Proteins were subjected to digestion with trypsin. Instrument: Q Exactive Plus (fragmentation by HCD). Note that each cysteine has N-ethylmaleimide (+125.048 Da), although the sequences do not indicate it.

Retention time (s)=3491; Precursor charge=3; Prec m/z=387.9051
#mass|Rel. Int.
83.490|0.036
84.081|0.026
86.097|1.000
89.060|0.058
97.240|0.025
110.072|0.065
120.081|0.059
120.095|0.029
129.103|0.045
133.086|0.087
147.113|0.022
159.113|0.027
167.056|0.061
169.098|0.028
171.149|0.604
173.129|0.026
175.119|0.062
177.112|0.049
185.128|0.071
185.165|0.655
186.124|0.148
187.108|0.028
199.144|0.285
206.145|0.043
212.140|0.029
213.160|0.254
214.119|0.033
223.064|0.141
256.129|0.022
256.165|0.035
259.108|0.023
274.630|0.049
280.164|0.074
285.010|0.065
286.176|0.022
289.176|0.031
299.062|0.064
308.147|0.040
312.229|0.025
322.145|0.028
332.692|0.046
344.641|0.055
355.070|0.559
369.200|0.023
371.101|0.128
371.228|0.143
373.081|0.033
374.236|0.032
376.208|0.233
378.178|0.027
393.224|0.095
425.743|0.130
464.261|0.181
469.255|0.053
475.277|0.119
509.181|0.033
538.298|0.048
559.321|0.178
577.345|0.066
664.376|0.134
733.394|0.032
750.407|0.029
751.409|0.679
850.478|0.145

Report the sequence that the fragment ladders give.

The precursor sits at m/z 387.9051 with charge 3+, so the neutral mass is 1160.693 Da.

y ions, from the C-terminus, starting at water plus a proton (19.018):
y1 185.128: +166.110 = R(+10.01)
y2 256.165: +71.037 = A
y3 393.224: +137.059 = H
y4 464.261: +71.037 = A
y5 577.345: +113.084 = L/I
y6 664.376: +87.031 = S
y7 751.409: +87.033 = S
y8 850.478: +99.069 = V
Delta mass, final y ion to intact peptide (MH+): 311.22 = a stretch of undetermined residues

For the b series, read from the N-terminus and start from a proton (1.007):
b2 213.160: +212.153 = tentatively L/I + V, order unknown
b3 312.229: +99.069 = V

Reading, N- to C-terminus: (212.153 Da)VVSSLAHAR[Label:13C(6)15N(4)] (unresolved stretches are given as masses). Mass does not tell L from I, so L stands for either.

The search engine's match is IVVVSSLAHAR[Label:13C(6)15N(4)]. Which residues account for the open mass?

212.153 Da is IV, whose residues add up to 212.152.
The whole peptide comes to 1160.691 Da, against 1160.693 measured.

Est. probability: 0.99
Annotation:
ion	m/z
immonium L/I	86.097
immonium H	110.072
internal VS-CO	159.113
internal VS-H2O	169.098
internal VV-CO	171.149
y(1)	185.128
a(2)	185.165
internal VS	187.108
internal VV	199.144
b(2)	213.160
y(2)	256.165
internal VVS	286.176
y(5)++	289.176
b(3)	312.229
y(6)++	332.692
y(7)++	376.208
y(3)	393.224
y(8)++	425.743
y(4)	464.261
y(9)++	475.277
y(5)	577.345
y(6)	664.376
y(7)-H2O	733.394
y(7)	751.409
y(8)	850.478